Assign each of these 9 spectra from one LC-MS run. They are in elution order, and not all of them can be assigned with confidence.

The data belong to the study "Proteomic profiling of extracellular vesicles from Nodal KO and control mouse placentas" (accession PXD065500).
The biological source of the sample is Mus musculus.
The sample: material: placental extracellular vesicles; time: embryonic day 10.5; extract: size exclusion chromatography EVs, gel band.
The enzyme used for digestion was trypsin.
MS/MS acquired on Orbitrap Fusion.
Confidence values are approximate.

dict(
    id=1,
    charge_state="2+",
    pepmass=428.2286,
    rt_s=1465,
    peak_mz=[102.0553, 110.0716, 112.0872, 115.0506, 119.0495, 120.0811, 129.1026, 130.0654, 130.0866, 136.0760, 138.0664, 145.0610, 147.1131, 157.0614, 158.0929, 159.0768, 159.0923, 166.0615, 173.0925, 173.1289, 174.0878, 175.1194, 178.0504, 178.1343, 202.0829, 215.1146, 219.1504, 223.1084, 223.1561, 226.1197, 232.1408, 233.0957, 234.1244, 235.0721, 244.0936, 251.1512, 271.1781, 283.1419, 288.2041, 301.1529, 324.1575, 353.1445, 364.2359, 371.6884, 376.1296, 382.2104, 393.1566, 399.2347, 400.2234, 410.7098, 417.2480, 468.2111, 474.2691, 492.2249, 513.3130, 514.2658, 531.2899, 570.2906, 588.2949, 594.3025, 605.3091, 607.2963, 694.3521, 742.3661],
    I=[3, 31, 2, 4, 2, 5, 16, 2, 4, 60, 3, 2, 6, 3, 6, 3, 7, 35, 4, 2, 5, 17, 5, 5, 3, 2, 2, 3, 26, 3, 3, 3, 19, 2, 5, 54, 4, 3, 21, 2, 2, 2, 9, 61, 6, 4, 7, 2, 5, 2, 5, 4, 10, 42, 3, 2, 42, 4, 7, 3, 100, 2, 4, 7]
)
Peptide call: IHLVC[+58.0055]GR (very likely, 90%)
Taxon: Mus musculus
Labelled peaks:
605.3091 y_5
371.6884 y_6++
251.1512 b_2
492.2249 y_4
110.0716 imm(H)
223.1561 a_2
175.1194 y_1
364.2359 b_3
393.1566 y_3
742.3661 y_6
158.0929 y_1-NH3
376.1296 y_3-NH3
232.1408 y_2
215.1146 y_2-NH3
112.0872 imm(R-NH3)
Probably mixed in: GDKVTSYGGELR/3 at m/z 427.89, with y_2 288.2041, b_3 301.1529, b_4 400.2234, y_3 417.2480, y_4 474.2691, y_5 531.2899, b_6 588.2949, y_6 694.3521

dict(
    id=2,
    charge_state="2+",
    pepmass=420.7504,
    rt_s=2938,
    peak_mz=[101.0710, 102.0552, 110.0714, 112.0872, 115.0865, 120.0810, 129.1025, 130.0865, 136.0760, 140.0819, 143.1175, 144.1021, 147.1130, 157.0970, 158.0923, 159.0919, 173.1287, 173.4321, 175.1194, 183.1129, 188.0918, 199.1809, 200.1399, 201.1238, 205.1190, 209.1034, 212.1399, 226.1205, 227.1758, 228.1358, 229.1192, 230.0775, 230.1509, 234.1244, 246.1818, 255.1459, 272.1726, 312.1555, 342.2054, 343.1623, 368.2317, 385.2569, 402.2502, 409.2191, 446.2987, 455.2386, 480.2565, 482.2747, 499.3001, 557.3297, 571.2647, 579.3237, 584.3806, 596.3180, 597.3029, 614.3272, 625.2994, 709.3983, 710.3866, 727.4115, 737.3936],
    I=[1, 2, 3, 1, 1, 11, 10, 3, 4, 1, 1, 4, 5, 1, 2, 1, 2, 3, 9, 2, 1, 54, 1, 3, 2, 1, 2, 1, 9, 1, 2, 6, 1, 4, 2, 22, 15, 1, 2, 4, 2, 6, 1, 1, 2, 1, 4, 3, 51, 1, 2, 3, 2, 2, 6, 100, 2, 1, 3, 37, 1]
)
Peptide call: LLDNLPR (very likely, 90%)
Calculated monoisotopic mass: 839.4865 Da
Labelled peaks:
614.3272 y_5
199.1809 a_2
499.3001 y_4
727.4115 y_6
255.1459 y_2-NH3
272.1726 y_2
227.1758 b_2
175.1194 y_1
597.3029 y_5-NH3
385.2569 y_3
230.0775 int. DN
343.1623 int. LDN
482.2747 y_4-NH3
201.1238 int. LD-CO
710.3866 y_6-NH3
229.1192 int. LD
158.0923 y_1-NH3
596.3180 y_5-H2O
368.2317 y_3-NH3
342.2054 b_3
200.1399 int. NL-CO
228.1358 int. NL
709.3983 y_6-H2O
112.0872 imm(R-NH3)

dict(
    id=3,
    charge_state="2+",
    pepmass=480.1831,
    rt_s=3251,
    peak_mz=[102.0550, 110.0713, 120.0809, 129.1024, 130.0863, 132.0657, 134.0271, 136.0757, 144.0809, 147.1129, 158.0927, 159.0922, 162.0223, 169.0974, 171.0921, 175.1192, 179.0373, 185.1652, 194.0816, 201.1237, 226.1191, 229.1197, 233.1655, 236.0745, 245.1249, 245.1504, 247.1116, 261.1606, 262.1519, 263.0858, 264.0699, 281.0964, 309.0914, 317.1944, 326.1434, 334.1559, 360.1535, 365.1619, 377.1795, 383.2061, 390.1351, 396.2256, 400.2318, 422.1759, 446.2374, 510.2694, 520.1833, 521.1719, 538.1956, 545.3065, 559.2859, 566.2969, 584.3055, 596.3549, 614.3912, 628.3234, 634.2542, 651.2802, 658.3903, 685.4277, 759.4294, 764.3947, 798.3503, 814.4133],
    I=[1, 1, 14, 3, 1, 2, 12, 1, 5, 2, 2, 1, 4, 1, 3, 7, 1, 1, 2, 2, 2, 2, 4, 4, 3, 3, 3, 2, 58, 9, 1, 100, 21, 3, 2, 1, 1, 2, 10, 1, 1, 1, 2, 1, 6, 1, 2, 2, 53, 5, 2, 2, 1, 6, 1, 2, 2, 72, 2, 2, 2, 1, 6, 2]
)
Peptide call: C[+58.0055]FIC[+58.0055]DSR (toss-up, 45%); C[+58.0055]FLC[+58.0055]DSR (toss-up, 45%)
Labelled peaks (first sequence):
281.0964 a_2
651.2802 y_5
262.1519 y_2
538.1956 y_4
309.0914 b_2
120.0809 imm(F)
134.0271 a_1
377.1795 y_3
175.1192 y_1
798.3503 y_6
233.1655 int. FI-CO
245.1249 y_2-NH3
326.1434 y_5++
158.0927 y_1-NH3
521.1719 y_4-NH3
634.2542 y_5-NH3
520.1833 y_4-H2O
261.1606 int. FI
360.1535 y_3-NH3
422.1759 b_3
390.1351 int. IC[+58.0055]D
Probably mixed in: APQVSTPTLVEAAR/3 at m/z 480.60, with b_2 169.0974, y_3 317.1944, b_4 396.2256, y_4 446.2374, y_5 545.3065, b_6 584.3055, y_6 658.3903, y_7 759.4294

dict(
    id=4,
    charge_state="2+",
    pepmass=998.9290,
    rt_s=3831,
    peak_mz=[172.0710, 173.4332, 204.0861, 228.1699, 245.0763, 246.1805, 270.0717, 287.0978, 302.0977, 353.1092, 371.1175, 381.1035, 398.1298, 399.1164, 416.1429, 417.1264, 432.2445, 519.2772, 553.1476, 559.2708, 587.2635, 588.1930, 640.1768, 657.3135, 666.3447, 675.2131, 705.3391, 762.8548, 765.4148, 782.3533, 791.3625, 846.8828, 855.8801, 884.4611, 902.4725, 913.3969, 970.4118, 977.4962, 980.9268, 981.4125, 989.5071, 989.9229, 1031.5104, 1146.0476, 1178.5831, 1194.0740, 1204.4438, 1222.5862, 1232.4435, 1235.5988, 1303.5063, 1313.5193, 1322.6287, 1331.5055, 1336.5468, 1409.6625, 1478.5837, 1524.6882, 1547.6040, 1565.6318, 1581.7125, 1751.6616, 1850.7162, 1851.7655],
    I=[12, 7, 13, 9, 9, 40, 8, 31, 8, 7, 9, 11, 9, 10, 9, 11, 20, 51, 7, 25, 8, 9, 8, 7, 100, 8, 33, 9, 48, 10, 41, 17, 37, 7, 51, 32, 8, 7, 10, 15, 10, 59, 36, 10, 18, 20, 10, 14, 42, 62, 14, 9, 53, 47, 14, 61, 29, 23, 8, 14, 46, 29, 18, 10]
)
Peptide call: GNDEGDSSGFEHVFSGEVK (near certain, 99%)
Calculated monoisotopic mass: 1995.8446 Da; Taxon: Mus musculus
Labelled peaks:
666.3447 y_6
1235.5988 y_11
1409.6625 y_13
989.9229 precursor-H2O++
1322.6287 y_12
519.2772 y_5
902.4725 y_8
765.4148 y_7
1331.5055 b_13
1581.7125 y_15
1232.4435 b_12
791.3625 y_15++
246.1805 y_2
855.8801 y_16++
1031.5104 y_9
705.3391 y_13++
913.3969 y_17++
287.0978 b_3
1478.5837 b_14
1751.6616 b_17
1524.6882 y_14
432.2445 y_4
1850.7162 b_18
1178.5831 y_10
846.8828 y_16-H2O++
1565.6318 b_15
1303.5063 a_13
172.0710 b_2
417.1264 int. DEGD
399.1164 b_4-NH3
782.3533 y_15-H2O++
1204.4438 a_12
1313.5193 b_13-H2O
245.0763 int. DE
762.8548 y_14++
588.1930 b_6
416.1429 b_4
398.1298 b_4-H2O
228.1699 y_2-H2O
675.2131 b_7
970.4118 y_18++
270.0717 b_3-NH3
1547.6040 b_15-H2O
302.0977 int. DEG
884.4611 y_8-H2O

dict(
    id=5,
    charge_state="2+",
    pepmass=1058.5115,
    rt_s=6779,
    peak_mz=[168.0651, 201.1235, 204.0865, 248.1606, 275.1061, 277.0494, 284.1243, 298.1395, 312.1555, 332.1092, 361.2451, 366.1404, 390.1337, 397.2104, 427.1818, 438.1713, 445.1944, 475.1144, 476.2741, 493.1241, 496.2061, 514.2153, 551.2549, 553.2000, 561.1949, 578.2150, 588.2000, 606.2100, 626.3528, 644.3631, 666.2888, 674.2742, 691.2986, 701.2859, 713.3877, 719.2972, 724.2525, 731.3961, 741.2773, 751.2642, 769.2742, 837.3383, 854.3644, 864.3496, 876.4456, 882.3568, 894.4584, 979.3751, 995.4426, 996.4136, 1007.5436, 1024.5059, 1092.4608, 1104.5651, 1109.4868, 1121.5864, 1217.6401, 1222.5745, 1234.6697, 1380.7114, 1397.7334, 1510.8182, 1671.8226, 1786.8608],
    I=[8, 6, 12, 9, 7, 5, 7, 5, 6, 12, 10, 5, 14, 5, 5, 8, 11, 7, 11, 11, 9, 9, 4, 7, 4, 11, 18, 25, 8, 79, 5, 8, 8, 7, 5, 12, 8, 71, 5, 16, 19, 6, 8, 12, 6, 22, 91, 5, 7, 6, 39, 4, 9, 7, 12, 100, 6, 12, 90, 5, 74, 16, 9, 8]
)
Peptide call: ISEDC[+58.0055]LYLNIYSPADLTK (very likely, 90%)
Taxon: Mus musculus
Labelled peaks:
1121.5864 y_10
894.4584 y_8
1234.6697 y_11
644.3631 y_6
1397.7334 y_12
731.3961 y_7
1007.5436 y_9
606.2100 b_5
882.3568 b_7
588.2000 b_5-H2O
1510.8182 y_13
390.1337 int. DC[+58.0055]L
332.1092 int. SED
1109.4868 b_9
1222.5745 b_10
719.2972 b_6
864.3496 b_7-H2O
578.2150 a_5
476.2741 y_4
493.1241 int. SEDC[+58.0055]
445.1944 b_4
361.2451 y_3
1092.4608 b_9-NH3
248.1606 y_2
1671.8226 y_14
691.2986 a_6
854.3644 a_7
438.1713 int. C[+58.0055]LY
626.3528 y_6-H2O
1786.8608 y_15
553.2000 int. DC[+58.0055]LY
275.1061 int. C[+58.0055]L
701.2859 b_6-H2O
995.4426 b_8
284.1243 int. PAD
1104.5651 y_10-NH3
312.1555 b_3-H2O
201.1235 b_2
876.4456 y_8-H2O
1217.6401 y_11-NH3
1380.7114 y_12-NH3
397.2104 int. PADL
427.1818 b_4-H2O
713.3877 y_7-H2O
277.0494 int. DC[+58.0055]
551.2549 int. C[+58.0055]LYL

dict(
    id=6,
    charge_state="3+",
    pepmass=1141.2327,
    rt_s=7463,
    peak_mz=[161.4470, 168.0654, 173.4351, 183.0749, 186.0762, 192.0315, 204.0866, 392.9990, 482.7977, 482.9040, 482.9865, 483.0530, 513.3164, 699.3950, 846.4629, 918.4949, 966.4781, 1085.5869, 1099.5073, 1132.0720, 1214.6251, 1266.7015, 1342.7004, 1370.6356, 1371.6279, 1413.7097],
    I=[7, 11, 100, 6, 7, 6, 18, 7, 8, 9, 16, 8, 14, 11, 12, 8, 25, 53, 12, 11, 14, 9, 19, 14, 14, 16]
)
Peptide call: LPGC[+58.0055]VPAAAQPGSYPALSAQAAQEPAAFWGPLAR (very likely, 90%)
Taxon: Mus musculus
Labelled peaks:
1085.5869 y_10
966.4781 b_10
1342.7004 y_12
1413.7097 y_13
513.3164 y_5
1214.6251 y_11
1371.6279 b_14 M+1
1370.6356 b_14
846.4629 y_7
699.3950 y_6

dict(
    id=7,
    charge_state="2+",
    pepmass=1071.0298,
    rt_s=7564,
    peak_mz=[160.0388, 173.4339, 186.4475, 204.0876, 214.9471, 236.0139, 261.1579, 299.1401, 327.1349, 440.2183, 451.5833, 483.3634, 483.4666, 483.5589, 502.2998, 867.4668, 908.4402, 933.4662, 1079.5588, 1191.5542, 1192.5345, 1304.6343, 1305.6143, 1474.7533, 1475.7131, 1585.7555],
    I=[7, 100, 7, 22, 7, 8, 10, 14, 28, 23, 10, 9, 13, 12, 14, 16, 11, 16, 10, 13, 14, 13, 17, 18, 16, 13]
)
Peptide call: YYLVQGLLEEC[+58.0055]QAALQNK (very likely, 90%)
Taxon: Mus musculus
Labelled peaks:
327.1349 b_2
440.2183 b_3
1474.7533 y_13
933.4662 y_8
299.1401 a_2
502.2998 y_4
1585.7555 y_14-NH3
1304.6343 y_11
1191.5542 y_10
1079.5588 b_9
261.1579 y_2

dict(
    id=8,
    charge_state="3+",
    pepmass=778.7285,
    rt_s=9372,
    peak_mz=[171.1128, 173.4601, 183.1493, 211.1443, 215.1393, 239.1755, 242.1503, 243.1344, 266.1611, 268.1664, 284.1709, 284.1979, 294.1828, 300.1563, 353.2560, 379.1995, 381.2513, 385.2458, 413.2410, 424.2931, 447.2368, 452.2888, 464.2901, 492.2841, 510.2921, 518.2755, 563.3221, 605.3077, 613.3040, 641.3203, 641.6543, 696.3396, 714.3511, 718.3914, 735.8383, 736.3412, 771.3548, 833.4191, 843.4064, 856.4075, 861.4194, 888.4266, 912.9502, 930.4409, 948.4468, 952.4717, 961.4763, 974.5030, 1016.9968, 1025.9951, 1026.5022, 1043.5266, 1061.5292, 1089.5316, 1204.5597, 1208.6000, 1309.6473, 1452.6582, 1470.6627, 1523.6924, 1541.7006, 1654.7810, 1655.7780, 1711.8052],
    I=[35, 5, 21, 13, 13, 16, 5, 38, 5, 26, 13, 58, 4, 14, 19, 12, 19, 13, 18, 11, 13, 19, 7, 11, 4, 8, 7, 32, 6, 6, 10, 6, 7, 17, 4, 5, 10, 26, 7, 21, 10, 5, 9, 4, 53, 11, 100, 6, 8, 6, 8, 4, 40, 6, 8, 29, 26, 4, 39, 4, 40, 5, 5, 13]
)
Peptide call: GLLEPLGLAC[+58.0055]TFIDDISAYHK (very likely, 90%)
Taxon: Mus musculus
Labelled peaks:
961.4763 y_17++
284.1979 b_3
948.4468 y_8
1541.7006 y_13
1061.5292 y_9
1470.6627 y_12
243.1344 int. LE
171.1128 b_2
605.3077 y_5
1208.6000 y_10
268.1664 int. PLG
1309.6473 y_11
833.4191 y_7
183.1493 int. PL-CO
856.4075 y_15++
381.2513 int. PLGL
452.2888 int. PLGLA
413.2410 b_4
718.3914 y_6
215.1393 int. LE-CO
211.1443 int. PL
1711.8052 y_15
385.2458 a_4
284.1709 y_2
447.2368 y_3
952.4717 y_17-H2O++
492.2841 b_5-H2O
771.3548 y_13++
912.9502 y_16++
518.2755 y_4
1026.5022 y_18++ M+1
1016.9968 y_18-H2O++
613.3040 int. PLGLAC[+58.0055]
1025.9951 y_18++
266.1611 y_2-H2O
1655.7780 y_14 M+1
242.1503 int. GLA
736.3412 y_12++ M+1
1654.7810 y_14
1452.6582 y_12-H2O
735.8383 y_12++
1523.6924 y_13-H2O
510.2921 b_5
930.4409 y_8-H2O
1043.5266 y_9-H2O

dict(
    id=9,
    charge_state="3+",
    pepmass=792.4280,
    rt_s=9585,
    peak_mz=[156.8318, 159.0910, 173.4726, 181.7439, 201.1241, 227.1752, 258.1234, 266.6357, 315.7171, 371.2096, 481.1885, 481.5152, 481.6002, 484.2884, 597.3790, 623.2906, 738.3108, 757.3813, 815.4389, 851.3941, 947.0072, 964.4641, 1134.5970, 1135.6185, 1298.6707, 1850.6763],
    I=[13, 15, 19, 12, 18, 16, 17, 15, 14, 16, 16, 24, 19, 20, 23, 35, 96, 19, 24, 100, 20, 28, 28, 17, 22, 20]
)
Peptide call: LLAWLPSPSLYGLLIDSSC[+58.0055]IR (very likely, 90%)
Taxon: Mus musculus
Labelled peaks:
851.3941 y_7
738.3108 y_6
623.2906 y_5
964.4641 y_8
1134.5970 y_10
597.3790 b_5
1298.6707 b_12
484.2884 b_4
201.1241 int. SL
1135.6185 y_10 M+1
258.1234 int. AW
371.2096 int. LAW
227.1752 b_2
159.0910 imm(W)